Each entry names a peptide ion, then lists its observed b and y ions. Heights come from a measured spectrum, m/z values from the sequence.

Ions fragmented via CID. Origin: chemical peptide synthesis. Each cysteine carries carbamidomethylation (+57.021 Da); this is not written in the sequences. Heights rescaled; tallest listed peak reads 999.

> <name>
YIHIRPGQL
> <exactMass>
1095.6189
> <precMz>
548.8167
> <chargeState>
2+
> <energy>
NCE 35
277.155:20 <b(2)>; 410.743:999 <y(7)^2+>; 414.214:300 <b(3)>; 467.285:50 <y(8)^2+>; 483.269:140 <b(8)^2+>; 527.298:60 <b(4)>; 570.336:140 <y(5)>; 683.399:370 <b(5)>;
820.479:150 <y(7)>

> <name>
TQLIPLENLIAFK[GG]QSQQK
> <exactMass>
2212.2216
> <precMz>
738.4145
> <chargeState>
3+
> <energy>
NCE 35
230.114:120 <b(2)>; 343.198:240 <b(3)>; 456.282:150 <b(4)>; 490.262:10 <y(4)>; 618.321:20 <y(5)>; 709.891:20 <y(11)^2+>; 860.458:10 <y(6)>; 879.481:999 <y(14)^2+>;
936.023:430 <y(15)^2+>; 992.565:420 <y(16)^2+>; 1007.527:10 <y(7)>; 1078.564:20 <y(8)>

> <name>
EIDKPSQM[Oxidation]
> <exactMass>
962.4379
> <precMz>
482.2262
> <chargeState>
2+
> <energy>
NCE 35
166.053:999 <y(1)>; 243.134:176 <b(2)>; 243.632:411 <b(4)^2+>; 294.112:470 <y(2)>; 361.163:294 <y(6)^2+>; 381.144:235 <y(3)>; 399.703:294 <b(7)^2+>; 606.292:705 <y(5)>;
721.319:764 <y(6)>; 798.399:470 <b(7)>

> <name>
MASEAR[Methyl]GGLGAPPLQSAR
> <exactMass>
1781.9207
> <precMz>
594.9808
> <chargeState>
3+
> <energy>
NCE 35
336.195:20 <y(6)^2+>; 384.722:999 <y(7)^2+>; 420.240:20 <y(8)^2+>; 444.224:40 <b(9)^2+>; 448.751:20 <y(9)^2+>; 472.735:50 <b(10)^2+>; 490.197:10 <b(5)>; 508.253:659 <b(11)^2+>;
556.779:80 <b(12)^2+>; 574.331:10 <y(5)>; 671.383:70 <y(6)>; 682.891:10 <y(14)^2+>; 747.413:10 <y(15)^2+>; 768.436:480 <y(7)>; 769.393:210 <b(16)^2+>; 790.929:140 <y(16)^2+>;
826.447:40 <y(17)^2+>; 887.440:30 <b(9)>; 896.495:50 <y(9)>; 944.462:10 <b(10)>; 1015.499:270 <b(11)>

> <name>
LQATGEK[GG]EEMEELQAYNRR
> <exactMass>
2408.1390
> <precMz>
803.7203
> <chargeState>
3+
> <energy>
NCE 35
242.150:50 <b(2)>; 313.187:40 <b(3)>; 414.235:10 <b(4)>; 460.757:30 <y(7)^2+>; 525.278:30 <y(8)^2+>; 655.320:40 <y(10)^2+>; 679.363:10 <y(5)>; 680.806:10 <b(11)^2+>;
719.841:50 <y(11)^2+>; 745.327:10 <b(12)^2+>; 784.362:110 <y(12)^2+>; 905.431:130 <y(13)^2+>; 920.506:10 <y(7)>; 969.952:60 <y(14)^2+>; 998.463:350 <y(15)^2+>; 1039.970:40 <b(17)^2+>;
1048.987:370 <y(16)^2+>; 1049.549:440 <y(8)>; 1084.505:999 <y(17)^2+>; 1148.535:10 <y(18)^2+>

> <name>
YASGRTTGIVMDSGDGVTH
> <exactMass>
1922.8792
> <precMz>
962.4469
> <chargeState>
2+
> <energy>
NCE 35
413.214:260 <y(4)>; 528.241:30 <y(5)>; 535.262:30 <b(5)>; 585.263:60 <y(6)>; 636.310:50 <b(6)>; 672.295:529 <y(7)>; 737.358:60 <b(7)>; 756.343:20 <b(15)^2+>;
773.370:20 <y(15)^2+>; 787.322:140 <y(8)>; 794.379:90 <b(8)>; 801.881:100 <y(16)^2+>; 834.388:60 <b(17)^2+>; 845.397:210 <y(17)^2+>; 880.915:70 <y(18)^2+>; 884.912:350 <b(18)^2+>;
907.463:290 <b(9)>; 918.362:320 <y(9)>; 1006.532:370 <b(10)>; 1017.431:260 <y(10)>; 1130.515:20 <y(11)>; 1137.572:310 <b(11)>; 1187.536:70 <y(12)>; 1252.599:999 <b(12)>;
1288.584:40 <y(13)>; 1339.631:90 <b(13)>; 1389.631:40 <y(14)>; 1396.653:70 <b(14)>; 1511.679:519 <b(15)>; 1568.701:40 <b(16)>; 1667.769:410 <b(17)>; 1768.817:310 <b(18)>

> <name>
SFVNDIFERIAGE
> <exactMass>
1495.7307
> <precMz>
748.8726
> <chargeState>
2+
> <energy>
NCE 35
235.108:30 <b(2)>; 276.119:100 <y(3)>; 334.176:50 <b(3)>; 389.203:80 <y(4)>; 448.219:30 <b(4)>; 525.267:20 <y(9)^2+>; 545.304:280 <y(5)>; 554.775:230 <b(9)^2+>;
563.246:90 <b(5)>; 582.288:120 <y(10)^2+>; 611.317:370 <b(10)^2+>; 631.822:250 <y(11)^2+>; 646.835:869 <b(11)^2+>; 674.347:539 <y(6)>; 675.346:999 <b(12)^2+>; 676.330:310 <b(6)>;
705.357:190 <y(12)^2+>; 821.415:340 <y(7)>; 823.398:80 <b(7)>; 934.499:140 <y(8)>; 952.441:110 <b(8)>; 1049.526:140 <y(9)>; 1108.542:220 <b(9)>; 1163.569:190 <y(10)>;
1221.626:430 <b(10)>; 1262.638:50 <y(11)>; 1292.663:320 <b(11)>; 1349.685:60 <b(12)>

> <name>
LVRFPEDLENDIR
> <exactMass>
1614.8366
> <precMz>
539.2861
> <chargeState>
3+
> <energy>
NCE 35
175.119:70 <y(1)>; 185.134:70 <b(3)^2+>; 213.160:80 <b(2)>; 259.140:20 <y(4)^2+>; 288.203:509 <y(2)>; 307.195:40 <b(5)^2+>; 323.661:50 <y(5)^2+>; 369.261:70 <b(3)>;
371.716:270 <b(6)^2+>; 380.203:240 <y(6)^2+>; 403.230:140 <y(3)>; 429.229:420 <b(7)^2+>; 437.717:130 <y(7)^2+>; 485.771:609 <b(8)^2+>; 502.238:40 <y(8)^2+>; 516.329:110 <b(4)>;
517.273:899 <y(4)>; 550.293:450 <b(9)^2+>; 607.314:110 <b(10)^2+>; 613.382:20 <b(5)>; 624.299:50 <y(10)^2+>; 646.315:999 <y(5)>; 664.828:709 <b(11)^2+>; 702.349:669 <y(11)^2+>;
721.370:100 <b(12)^2+>; 742.425:210 <b(6)>; 751.884:110 <y(12)^2+>; 759.400:140 <y(6)>; 857.452:320 <b(7)>; 874.427:130 <y(7)>; 970.536:110 <b(8)>; 1003.469:10 <y(8)>;
1099.578:30 <b(9)>; 1100.522:10 <y(9)>